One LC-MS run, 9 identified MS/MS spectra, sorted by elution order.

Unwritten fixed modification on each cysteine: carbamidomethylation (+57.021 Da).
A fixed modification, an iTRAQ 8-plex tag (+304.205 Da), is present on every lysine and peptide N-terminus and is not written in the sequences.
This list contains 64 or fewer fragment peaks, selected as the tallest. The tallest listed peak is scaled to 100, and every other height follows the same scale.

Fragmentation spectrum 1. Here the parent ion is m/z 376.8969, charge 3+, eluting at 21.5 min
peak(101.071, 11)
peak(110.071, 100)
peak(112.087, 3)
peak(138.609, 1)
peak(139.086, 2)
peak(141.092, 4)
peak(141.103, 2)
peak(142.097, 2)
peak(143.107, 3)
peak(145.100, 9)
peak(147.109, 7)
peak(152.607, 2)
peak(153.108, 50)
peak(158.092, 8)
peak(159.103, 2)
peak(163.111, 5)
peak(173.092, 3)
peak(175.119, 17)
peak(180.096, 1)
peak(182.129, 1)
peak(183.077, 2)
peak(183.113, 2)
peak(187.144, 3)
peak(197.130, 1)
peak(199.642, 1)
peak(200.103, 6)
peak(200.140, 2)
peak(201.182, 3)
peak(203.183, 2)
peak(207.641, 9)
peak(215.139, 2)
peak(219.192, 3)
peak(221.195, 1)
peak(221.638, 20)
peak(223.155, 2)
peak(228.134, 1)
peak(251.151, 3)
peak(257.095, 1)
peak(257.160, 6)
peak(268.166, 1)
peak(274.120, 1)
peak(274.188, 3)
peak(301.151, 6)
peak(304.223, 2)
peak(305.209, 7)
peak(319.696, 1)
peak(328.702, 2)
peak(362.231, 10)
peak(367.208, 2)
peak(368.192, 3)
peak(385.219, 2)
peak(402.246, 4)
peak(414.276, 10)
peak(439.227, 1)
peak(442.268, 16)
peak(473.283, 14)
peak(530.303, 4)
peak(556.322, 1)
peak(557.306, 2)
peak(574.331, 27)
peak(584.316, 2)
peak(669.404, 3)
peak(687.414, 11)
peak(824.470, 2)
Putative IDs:
- HLTAQVR (99%)
Modified residues: only the fixed ones; Order not shown by the fragments: none
Peaks accounted for:
imm. H	110.071
y5	574.331
b1 2+	221.638
y1	175.119
b1	442.268
y4	473.283
y6	687.414
imm. Q	101.071
a1	414.276
y1-NH3	158.092
internal AQ	200.103
y2-NH3	257.160
internal TAQ	301.151
y3	402.246
y2	274.188
internal TA	173.092
internal LT-CO	187.144
imm. R-NH3	112.087
y6-H2O	669.404
internal LT	215.139
y3-NH3	385.219
b3 2+	328.702
y5-NH3	557.306
internal QV-CO	200.140
y5-H2O	556.322
internal QV	228.134
b3-H2O 2+	319.696
internal LT-H2O	197.130

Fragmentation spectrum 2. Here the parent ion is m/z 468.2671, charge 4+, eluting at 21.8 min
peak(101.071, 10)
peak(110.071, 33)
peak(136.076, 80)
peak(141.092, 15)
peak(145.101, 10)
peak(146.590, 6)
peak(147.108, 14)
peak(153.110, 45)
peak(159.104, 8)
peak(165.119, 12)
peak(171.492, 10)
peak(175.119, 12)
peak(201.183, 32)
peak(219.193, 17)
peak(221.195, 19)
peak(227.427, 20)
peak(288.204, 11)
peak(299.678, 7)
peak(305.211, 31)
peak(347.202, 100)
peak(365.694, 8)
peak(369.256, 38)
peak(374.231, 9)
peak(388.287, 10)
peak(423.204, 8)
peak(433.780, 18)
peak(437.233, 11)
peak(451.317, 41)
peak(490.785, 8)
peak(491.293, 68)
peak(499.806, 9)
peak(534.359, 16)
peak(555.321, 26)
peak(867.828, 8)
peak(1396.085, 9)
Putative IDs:
- KEDQYM[+15.9949]K (99%)
Modified residues: oxidation on M6; Order not shown by the fragments: none
Peaks accounted for:
imm. Y	136.076
b3 2+	491.293
y1	451.317
b1 2+	369.256
intact tag	305.211
b4 2+	555.321
b2 2+	433.780
imm. Q	101.071
y2 2+	299.678

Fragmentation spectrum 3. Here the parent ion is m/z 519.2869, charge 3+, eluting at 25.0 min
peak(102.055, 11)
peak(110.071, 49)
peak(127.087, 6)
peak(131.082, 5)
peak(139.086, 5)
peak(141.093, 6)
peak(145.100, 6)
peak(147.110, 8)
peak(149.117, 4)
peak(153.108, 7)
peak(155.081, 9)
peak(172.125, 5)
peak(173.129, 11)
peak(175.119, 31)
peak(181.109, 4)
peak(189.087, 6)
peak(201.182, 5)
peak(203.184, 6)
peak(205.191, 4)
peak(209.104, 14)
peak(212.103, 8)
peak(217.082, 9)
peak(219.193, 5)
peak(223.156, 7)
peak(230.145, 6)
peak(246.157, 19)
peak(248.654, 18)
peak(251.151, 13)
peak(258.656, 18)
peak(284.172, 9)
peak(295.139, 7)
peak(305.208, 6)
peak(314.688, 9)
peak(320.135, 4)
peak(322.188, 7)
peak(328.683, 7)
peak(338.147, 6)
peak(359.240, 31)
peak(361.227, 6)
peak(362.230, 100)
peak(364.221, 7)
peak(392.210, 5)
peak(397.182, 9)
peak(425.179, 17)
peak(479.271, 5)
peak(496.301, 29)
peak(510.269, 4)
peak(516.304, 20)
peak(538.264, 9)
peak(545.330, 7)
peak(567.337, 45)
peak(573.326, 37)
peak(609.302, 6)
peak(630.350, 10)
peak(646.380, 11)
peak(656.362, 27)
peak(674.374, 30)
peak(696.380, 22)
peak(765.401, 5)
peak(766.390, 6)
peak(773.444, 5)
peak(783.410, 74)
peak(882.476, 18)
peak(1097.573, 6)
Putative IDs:
- GPGGTVSEAHLAR (99%)
Modified residues: only the fixed ones; Order not shown by the fragments: none
Peaks accounted for:
b1	362.230
y7	783.410
imm. H	110.071
y5	567.337
b4	573.326
y3	359.240
y1	175.119
b5	674.374
y4	496.301
b5-H2O	656.362
y6	696.380
b3	516.304
y2	246.157
y4 2+	248.654
y8	882.476
internal SEAH	425.179
internal AH	209.104
internal HL	251.151
a5	646.380
imm. E	102.055
y5 2+	284.172
internal SE	217.082
internal PG	155.081
internal PGG	212.103
internal AHL	322.188
internal HL-CO	223.156
y11	1097.573
internal SE-CO	189.087
internal PG-CO	127.087
internal EAH	338.147
y7-NH3	766.390
y4-NH3	479.271
y7 2+	392.210
y7-H2O	765.401
b6	773.444
internal EAH-H2O	320.135
internal AH-CO	181.109

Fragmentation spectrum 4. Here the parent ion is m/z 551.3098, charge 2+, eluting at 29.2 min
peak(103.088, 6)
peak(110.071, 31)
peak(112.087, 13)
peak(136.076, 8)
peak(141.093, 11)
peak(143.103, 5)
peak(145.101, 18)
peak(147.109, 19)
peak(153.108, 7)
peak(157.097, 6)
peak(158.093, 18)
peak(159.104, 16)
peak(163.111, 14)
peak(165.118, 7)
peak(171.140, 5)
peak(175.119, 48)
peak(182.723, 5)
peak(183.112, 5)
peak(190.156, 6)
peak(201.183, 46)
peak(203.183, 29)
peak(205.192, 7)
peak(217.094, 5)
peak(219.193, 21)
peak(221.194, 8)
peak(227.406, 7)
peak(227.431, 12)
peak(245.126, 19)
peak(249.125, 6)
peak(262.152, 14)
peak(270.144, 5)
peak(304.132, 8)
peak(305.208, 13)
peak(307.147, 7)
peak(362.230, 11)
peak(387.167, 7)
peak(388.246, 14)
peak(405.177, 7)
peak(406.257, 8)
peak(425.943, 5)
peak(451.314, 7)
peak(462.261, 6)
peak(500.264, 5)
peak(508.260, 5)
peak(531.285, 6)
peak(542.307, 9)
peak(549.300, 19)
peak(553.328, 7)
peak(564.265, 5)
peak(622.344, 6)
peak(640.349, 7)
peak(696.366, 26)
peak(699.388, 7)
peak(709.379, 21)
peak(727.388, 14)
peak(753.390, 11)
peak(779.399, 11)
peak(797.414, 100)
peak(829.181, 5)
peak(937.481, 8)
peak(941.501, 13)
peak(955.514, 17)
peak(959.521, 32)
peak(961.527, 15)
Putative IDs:
- TFSSISR (99%)
Modified residues: only the fixed ones; Order not shown by the fragments: none
Peaks accounted for:
y1	175.119
y6	696.366
b4-H2O	709.379
y5	549.300
y2-NH3	245.126
y1-NH3	158.093
y2	262.152
b4	727.388
imm. R-NH3	112.087
parent-H2O 2+	542.307
b1	406.257
b3	640.349
b2	553.328
b3-H2O	622.344
y4	462.261
y5-H2O	531.285

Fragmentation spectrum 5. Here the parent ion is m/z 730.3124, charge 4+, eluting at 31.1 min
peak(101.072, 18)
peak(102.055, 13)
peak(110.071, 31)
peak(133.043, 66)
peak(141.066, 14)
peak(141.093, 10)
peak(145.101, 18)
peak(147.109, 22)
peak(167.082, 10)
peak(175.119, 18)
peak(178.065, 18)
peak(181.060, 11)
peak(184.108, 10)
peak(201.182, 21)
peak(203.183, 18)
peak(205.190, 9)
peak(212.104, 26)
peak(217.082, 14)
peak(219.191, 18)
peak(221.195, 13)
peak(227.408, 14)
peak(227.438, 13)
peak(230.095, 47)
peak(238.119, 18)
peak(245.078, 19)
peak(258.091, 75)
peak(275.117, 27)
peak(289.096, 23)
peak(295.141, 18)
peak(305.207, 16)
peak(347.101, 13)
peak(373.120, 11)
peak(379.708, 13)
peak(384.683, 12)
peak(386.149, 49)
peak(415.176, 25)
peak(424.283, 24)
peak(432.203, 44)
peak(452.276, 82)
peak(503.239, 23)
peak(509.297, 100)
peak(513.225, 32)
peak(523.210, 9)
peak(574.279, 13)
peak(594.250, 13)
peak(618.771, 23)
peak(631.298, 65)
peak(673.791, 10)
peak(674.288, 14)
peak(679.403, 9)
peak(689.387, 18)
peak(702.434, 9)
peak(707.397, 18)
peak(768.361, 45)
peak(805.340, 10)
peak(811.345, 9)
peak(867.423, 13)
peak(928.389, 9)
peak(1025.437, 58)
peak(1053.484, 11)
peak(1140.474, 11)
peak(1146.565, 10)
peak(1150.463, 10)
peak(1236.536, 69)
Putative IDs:
- FGPTCADEDPCQPNPCHGAAPCR (99%)
Modified residues: only the fixed ones; Order not shown by the fragments: P3-T4, A6-D7, E8-D9, P10-Q12, P13-N14, P21-C22
Peaks accounted for:
b2	509.297
b1	452.276
internal PC	258.091
y11	1236.536
imm. C(cam)	133.043
y6	631.298
y9	1025.437
internal PCQ	386.149
internal PC-CO	230.095
y7	768.361
y3	432.203
y9 2+	513.225
imm. H	110.071
internal PN	212.104
y3-NH3	415.176
a1	424.283
internal CQ	289.096
y4	503.239
y11 2+	618.771
internal DE	245.078
y1	175.119
imm. Q	101.072
b4	707.397
b4-H2O	689.387
y12-NH3 2+	674.288
internal DE-CO	217.082
internal CAD	347.101
b5	867.423
imm. E	102.055
y5	574.279
y7 2+	384.683
internal DPC	373.120
b7	1053.484
internal PN-CO	184.108
y8	928.389
a4	679.403
internal PCHGA	523.210
y14 2+	811.345

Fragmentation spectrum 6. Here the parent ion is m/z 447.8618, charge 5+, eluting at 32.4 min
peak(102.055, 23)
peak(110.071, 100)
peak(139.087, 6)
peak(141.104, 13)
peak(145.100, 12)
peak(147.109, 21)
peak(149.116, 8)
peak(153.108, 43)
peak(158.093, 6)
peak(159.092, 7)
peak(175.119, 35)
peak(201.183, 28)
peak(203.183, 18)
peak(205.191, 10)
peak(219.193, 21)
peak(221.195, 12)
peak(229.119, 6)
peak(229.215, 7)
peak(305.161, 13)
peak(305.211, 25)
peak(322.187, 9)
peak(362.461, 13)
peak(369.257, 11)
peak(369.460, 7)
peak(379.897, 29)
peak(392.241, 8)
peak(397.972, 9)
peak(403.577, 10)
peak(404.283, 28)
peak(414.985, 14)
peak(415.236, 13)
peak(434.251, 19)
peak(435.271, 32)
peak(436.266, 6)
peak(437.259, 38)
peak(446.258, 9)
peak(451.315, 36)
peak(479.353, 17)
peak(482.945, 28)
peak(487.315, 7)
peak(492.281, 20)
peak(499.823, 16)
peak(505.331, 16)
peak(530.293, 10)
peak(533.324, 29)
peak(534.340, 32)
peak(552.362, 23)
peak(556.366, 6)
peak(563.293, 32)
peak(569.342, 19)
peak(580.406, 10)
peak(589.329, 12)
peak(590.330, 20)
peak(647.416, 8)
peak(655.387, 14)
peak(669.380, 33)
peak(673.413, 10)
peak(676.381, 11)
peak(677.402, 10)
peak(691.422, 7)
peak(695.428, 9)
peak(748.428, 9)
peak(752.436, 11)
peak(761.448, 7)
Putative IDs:
- KREDAEHNLVLFR (99%)
Modified residues: only the fixed ones; Order not shown by the fragments: R2-D4
Peaks accounted for:
imm. H	110.071
y1	175.119
b6 2+	669.380
y4	534.340
y3	435.271
b4 3+	379.897
intact tag	305.211
imm. E	102.055
b7 3+	492.281
b4 2+	569.342
y2-NH3	305.161
b1 2+	369.257
b8 3+	530.293
b5 3+	403.577
y2	322.187
y5	647.416
y1-NH3	158.093

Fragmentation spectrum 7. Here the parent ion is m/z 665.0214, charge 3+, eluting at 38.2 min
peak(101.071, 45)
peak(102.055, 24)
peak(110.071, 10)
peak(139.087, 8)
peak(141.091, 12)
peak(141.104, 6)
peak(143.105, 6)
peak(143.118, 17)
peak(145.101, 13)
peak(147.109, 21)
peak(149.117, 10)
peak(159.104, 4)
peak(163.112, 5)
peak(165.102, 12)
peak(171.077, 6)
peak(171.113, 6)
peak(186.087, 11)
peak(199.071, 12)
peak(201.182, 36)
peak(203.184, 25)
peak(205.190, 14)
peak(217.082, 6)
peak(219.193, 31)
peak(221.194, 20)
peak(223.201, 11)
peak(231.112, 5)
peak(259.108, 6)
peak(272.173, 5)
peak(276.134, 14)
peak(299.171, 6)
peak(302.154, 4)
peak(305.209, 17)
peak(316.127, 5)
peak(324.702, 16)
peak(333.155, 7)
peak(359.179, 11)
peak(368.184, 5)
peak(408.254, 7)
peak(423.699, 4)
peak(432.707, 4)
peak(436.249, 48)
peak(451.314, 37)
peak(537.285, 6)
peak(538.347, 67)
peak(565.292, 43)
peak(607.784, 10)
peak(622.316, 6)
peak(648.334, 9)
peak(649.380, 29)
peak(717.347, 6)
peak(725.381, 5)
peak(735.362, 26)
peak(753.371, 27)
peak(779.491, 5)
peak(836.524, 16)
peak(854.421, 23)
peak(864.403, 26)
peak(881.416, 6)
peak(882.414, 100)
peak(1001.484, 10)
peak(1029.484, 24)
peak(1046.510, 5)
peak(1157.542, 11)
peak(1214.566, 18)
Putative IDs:
- METSEFQGLQSK (99%)
Modified residues: only the fixed ones; Order not shown by the fragments: T3-S4, L9-Q10
Peaks accounted for:
b5	882.414
y2	538.347
b1	436.249
imm. Q	101.071
b2	565.292
y1	451.314
y3-NH3	649.380
b4	753.371
b5-H2O	864.403
b4-H2O	735.362
imm. E	102.055
b6	1029.484
a5	854.421
b8	1214.566
intact tag	305.209
internal GL-CO	143.118
y3-H2O 2+	324.702
internal FQ	276.134
internal SE-H2O	199.071
internal QG	186.087
b7	1157.542
a6	1001.484
b3-H2O	648.334
a1	408.254
internal FQG	333.155
internal GL	171.113
internal SE	217.082
internal QGL	299.171
a4	725.381
y4	779.491

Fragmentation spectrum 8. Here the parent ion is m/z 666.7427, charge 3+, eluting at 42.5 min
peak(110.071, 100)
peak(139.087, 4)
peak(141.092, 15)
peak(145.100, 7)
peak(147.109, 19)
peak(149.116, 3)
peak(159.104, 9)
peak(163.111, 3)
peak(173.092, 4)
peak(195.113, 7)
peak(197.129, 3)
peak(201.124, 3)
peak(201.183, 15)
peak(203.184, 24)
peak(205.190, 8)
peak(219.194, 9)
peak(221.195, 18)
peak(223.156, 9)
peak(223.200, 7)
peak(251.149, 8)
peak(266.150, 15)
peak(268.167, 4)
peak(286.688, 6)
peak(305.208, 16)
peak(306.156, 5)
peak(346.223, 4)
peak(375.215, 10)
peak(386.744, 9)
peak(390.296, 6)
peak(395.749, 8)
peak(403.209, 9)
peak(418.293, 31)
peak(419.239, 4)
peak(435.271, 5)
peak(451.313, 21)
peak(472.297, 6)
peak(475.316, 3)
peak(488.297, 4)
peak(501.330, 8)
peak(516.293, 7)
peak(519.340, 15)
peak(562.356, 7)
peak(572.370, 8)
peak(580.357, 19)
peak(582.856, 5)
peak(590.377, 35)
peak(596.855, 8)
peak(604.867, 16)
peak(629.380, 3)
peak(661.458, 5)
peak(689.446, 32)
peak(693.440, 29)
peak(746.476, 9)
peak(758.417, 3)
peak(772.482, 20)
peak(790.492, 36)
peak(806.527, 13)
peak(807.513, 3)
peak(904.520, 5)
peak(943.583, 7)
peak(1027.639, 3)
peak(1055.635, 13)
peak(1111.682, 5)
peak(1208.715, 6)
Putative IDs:
- ITAVTPPAHLIEK (99%)
Modified residues: only the fixed ones; Order not shown by the fragments: P7-A8
Peaks accounted for:
imm. H	110.071
b5	790.492
b3	590.377
b4	689.446
b1	418.293
y3	693.440
y1	451.313
b5-H2O	772.482
y2	580.357
y8 2+	604.867
internal PPA	266.150
b2	519.340
b8	1055.635
y4	806.527
internal PPAH	403.209
internal HL-CO	223.156
b3-H2O	572.370
internal HL	251.149
b2-H2O	501.330
b9 2+	596.855
y2-H2O	562.356
internal PPAHL	516.293
y5	943.583
internal PP	195.113
a1	390.296
y8	1208.715
y5 2+	472.297
y7	1111.682
internal PAH	306.156
internal AHLI	435.271
internal PAHL	419.239
internal TA	173.092
a8	1027.639
internal VT	201.124

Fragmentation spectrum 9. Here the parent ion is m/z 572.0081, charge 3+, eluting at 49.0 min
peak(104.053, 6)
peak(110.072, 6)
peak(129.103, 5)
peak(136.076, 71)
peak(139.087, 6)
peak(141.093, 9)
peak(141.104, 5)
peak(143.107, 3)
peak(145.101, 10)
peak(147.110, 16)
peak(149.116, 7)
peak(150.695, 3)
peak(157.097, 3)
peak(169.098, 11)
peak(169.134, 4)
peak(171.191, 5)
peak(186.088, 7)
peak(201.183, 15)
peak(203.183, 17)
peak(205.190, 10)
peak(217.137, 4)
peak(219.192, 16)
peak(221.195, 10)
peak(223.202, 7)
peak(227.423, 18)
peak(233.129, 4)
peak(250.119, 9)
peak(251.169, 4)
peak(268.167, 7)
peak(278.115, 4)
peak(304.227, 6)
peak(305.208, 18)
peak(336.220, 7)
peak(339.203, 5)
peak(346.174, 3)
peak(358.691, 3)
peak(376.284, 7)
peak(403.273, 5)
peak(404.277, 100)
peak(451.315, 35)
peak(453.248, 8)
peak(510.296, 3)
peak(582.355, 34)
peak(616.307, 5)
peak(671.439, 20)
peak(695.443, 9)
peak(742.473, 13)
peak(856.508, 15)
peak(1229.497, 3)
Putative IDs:
- VPAVANYIMK (99%)
Modified residues: only the fixed ones; Order not shown by the fragments: P2-V4
Peaks accounted for:
b1	404.277
imm. Y	136.076
y1	451.315
y2	582.355
b4	671.439
intact tag	305.208
b6	856.508
b5	742.473
internal PA	169.098
y3	695.443
a1	376.284
internal AN	186.088
imm. M	104.053
internal PAVA	339.203
internal PAVANY	616.307

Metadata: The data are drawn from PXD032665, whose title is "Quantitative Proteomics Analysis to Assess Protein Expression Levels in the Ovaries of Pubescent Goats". This one is from Capra hircus. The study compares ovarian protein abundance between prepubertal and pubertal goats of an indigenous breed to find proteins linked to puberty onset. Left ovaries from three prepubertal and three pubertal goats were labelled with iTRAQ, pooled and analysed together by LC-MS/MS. Recorded for this sample: strain: Anhui white goat; material: ovary; itraq mix: prepubertal and pubertal ovaries. Protease used: trypsin. Data acquired on Q Exactive HF.